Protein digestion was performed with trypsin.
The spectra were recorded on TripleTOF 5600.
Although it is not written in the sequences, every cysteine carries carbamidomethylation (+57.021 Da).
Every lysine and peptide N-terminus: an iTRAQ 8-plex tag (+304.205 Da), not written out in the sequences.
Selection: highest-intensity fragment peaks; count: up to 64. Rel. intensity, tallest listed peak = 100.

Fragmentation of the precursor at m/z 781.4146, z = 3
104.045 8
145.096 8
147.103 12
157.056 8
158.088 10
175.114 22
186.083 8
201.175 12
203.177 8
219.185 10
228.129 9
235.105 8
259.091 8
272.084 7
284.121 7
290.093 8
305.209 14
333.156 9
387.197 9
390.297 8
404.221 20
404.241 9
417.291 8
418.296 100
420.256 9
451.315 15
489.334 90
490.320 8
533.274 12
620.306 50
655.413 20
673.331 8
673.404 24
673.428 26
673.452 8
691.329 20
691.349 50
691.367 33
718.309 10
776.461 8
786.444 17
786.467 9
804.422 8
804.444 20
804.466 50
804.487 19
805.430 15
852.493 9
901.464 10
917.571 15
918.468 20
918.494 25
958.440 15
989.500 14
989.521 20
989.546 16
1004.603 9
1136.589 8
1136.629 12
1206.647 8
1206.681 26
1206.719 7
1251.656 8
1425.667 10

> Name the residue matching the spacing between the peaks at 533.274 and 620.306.
The gap amounts to 87.032; the matching residue is serine (S) at residue mass 87.032.

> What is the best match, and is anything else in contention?
  IAPSMLSSDFANLASETQR (near certain, 99%)

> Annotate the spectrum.
404.221,y3
533.274,y4
620.306,y5
691.329,y6
804.422,y7
918.468,y8
989.500,y9
1136.589,y10
1425.667,y13
418.296,b1
489.334,b2
673.428,b4
804.466,b5
1206.647,b9
387.197,y3-NH3
673.331,y6-H2O
655.413,b4-H2O
786.444,b5-H2O
390.297,a1
333.156,FAN internal

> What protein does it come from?
Ribulose-phosphate 3-epimerase (Ahy_A10g047817, A0A445B3J5), residues 7 to 25; it is shared, with other genes numbering 1.